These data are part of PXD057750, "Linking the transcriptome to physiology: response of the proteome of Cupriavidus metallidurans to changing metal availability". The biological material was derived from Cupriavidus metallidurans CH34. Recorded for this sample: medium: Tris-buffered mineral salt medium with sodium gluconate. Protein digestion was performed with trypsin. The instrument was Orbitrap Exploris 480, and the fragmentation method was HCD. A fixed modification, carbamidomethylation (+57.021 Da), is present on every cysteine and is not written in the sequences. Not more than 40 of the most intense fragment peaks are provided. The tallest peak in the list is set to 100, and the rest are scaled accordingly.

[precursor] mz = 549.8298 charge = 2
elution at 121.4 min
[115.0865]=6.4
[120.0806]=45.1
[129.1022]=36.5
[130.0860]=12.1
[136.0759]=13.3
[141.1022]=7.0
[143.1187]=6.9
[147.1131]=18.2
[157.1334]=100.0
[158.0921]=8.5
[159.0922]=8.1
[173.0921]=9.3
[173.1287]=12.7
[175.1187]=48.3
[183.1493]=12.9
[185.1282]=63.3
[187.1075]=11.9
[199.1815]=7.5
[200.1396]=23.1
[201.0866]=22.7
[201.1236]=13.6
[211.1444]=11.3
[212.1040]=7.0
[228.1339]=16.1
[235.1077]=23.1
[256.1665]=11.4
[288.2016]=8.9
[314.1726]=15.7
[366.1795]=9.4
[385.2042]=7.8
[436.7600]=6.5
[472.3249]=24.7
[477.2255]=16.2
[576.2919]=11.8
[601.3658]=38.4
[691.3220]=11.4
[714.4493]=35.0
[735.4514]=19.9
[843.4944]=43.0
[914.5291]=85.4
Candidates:
  ALAELEALLR: 99%
Elemental formula: C49H87N13O15 | Precursor error: +0.5 ppm | Bond coverage: 7 of 9 | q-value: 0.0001 | Protein: Adenosylmethionine-8-amino-7-oxononanoate aminotransferase (bioA, Q1LS76) | Observed mass: 1097.645 Da | Stretches of unproven order: A1-L2, A7-L8
Ion assignments:
175.1187	y1
288.2016	y2
472.3249	y4
601.3658	y5
714.4493	y6
843.4944	y7
914.5291	y8
185.1282	b2
256.1665	b3
385.2042	b4
158.0921	y1-NH3
157.1334	a2
173.0921	int. AE-CO
201.0866	int. AE
314.1726	int. LAE